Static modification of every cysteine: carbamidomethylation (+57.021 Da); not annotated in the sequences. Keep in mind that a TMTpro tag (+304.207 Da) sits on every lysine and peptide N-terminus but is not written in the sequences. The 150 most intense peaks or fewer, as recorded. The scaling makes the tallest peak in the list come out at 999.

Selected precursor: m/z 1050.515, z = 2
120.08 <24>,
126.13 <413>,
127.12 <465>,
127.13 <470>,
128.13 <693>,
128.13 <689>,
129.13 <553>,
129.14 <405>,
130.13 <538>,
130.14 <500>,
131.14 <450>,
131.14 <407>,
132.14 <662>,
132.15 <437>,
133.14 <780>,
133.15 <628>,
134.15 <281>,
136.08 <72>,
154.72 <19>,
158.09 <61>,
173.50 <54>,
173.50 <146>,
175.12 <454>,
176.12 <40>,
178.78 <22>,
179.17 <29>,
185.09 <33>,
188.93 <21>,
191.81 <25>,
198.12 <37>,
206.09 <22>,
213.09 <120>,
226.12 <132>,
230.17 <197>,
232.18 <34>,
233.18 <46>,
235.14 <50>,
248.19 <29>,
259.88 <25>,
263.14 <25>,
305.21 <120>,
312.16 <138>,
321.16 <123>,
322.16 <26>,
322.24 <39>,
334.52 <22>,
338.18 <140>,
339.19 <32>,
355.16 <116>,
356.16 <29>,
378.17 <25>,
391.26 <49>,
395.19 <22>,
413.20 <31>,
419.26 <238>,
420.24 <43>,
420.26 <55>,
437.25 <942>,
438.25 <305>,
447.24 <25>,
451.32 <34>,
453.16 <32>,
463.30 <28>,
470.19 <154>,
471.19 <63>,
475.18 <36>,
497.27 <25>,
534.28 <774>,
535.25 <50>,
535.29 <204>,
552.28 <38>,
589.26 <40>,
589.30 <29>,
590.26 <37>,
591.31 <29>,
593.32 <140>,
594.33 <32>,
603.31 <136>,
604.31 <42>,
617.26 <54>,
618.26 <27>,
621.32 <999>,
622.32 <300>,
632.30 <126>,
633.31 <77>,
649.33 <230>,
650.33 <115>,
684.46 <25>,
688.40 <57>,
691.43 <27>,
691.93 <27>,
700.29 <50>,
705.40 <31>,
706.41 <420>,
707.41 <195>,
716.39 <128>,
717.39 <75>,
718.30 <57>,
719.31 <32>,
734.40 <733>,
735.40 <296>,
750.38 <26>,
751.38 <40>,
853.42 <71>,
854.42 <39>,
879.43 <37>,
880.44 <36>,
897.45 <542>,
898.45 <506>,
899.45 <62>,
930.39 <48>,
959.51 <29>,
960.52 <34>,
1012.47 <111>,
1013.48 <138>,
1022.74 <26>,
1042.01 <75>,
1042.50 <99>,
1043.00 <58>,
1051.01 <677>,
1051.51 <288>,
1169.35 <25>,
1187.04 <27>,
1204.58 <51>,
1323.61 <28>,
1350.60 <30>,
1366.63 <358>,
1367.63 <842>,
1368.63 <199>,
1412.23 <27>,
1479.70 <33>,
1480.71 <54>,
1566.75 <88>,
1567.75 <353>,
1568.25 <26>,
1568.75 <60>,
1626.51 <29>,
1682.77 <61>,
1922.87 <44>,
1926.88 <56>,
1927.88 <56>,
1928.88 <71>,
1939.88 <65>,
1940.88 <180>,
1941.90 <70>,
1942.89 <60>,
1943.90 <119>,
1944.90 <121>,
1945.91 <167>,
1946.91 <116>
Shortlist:
#1 NDSIPQEDFTPDVYR - almost certain, 99%
Mods: only the fixed ones | Molecular formula: C86[13C]7H139N21[15N]2O32 | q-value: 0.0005 | Taxon: Rattus norvegicus | Precursor neutral mass: 2099.015 Da
Annotation: 120.08 immonium F, 126.13 tag reporter, 127.12 tag reporter, 127.13 tag reporter, 128.13 tag reporter, 128.13 tag reporter, 129.13 tag reporter, 129.14 tag reporter, 130.13 tag reporter, 130.14 tag reporter, 131.14 tag reporter, 131.14 tag reporter, 132.14 tag reporter, 132.15 tag reporter, 133.14 tag reporter, 133.15 tag reporter, 134.15 tag reporter, 136.08 immonium Y, 158.09 y1-NH3, 175.12 y1, 176.12 y1 iso1, 185.09 int PD-CO, 198.12 int PQ-CO, 213.09 int PD, 226.12 int PQ, 235.14 int VY-CO, 263.14 int VY, 305.21 tag ion, 312.16 int PDV, 321.16 y2-NH3, 322.16 y2-NH3 iso1, 338.18 y2, 339.19 y2 iso1, 355.16 int PQE, 356.16 int PQE iso1, 378.17 int DVY, 391.26 a1, 413.20 int DSIP, 419.26 b1, 420.26 b1 iso1, 437.25 y3, 438.25 y3 iso1, 470.19 int PQED, 471.19 int PQED iso1, 534.28 b2, 535.25 y4-NH3, 535.29 b2 iso1, 552.28 y4, 593.32 a3, 594.33 a3 iso1, 603.31 b3-H2O, 604.31 b3-H2O iso1, 617.26 int PQEDF, 618.26 int PQEDF iso1, 621.32 b3, 622.32 b3 iso1, 632.30 y5-NH3, 633.31 y5-NH3 iso1, 649.33 y5, 650.33 y5 iso1, 706.41 a4, 707.41 a4 iso1, 716.39 b4-H2O, 717.39 b4-H2O iso1, 718.30 int PQEDFT, 719.31 int PQEDFT iso1, 734.40 b4, 735.40 b4 iso1, 750.38 y6, 879.43 y7-H2O, 880.44 y7-H2O iso1, 897.45 y7, 898.45 y7 iso1, 899.45 y7 iso2, 959.51 b6, 960.52 b6 iso1, 1012.47 y8, 1013.48 y8 iso1, 1366.63 y11, 1479.70 y12, 1480.71 y12 iso1, 1566.75 y13

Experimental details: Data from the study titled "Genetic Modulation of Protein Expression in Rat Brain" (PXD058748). The biological source of the sample is Rattus norvegicus. Experimental condition: material: whole brain. Protease for the digest: trypsin. The fragmentation method was HCD, and the measurements were made on Orbitrap Fusion.